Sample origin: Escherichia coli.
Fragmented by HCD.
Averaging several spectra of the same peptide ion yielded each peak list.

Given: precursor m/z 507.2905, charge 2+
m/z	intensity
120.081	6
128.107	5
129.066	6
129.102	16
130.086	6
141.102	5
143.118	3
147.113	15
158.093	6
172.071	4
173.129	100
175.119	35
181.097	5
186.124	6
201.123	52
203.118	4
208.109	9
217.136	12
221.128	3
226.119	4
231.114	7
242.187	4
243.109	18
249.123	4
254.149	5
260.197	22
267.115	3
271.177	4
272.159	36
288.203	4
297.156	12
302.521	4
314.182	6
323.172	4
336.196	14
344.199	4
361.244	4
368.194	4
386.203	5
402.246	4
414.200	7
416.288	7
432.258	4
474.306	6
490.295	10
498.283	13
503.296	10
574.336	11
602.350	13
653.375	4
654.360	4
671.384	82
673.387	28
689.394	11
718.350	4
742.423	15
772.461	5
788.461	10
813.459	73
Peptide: TVAAPAAGLSR (98%)
Mods: none; Intensity explained: 61%; Organism: Escherichia coli; Residues the ladder does not order: T1-V2, G8-S10
Peak labels: 129.066 int AG | 158.093 y1-17 | 173.129 a2 | 175.119 y1 | 201.123 b2 | 254.149 b3-18 | 272.159 b3 | 297.156 int PAAG | 336.196 y7^2 | 432.258 y4 | 498.283 prec-18^2 | 503.296 y5 | 574.336 y6 | 653.375 y7-18 | 654.360 y7-17 | 671.384 y7 | 742.423 y8 | 813.459 y9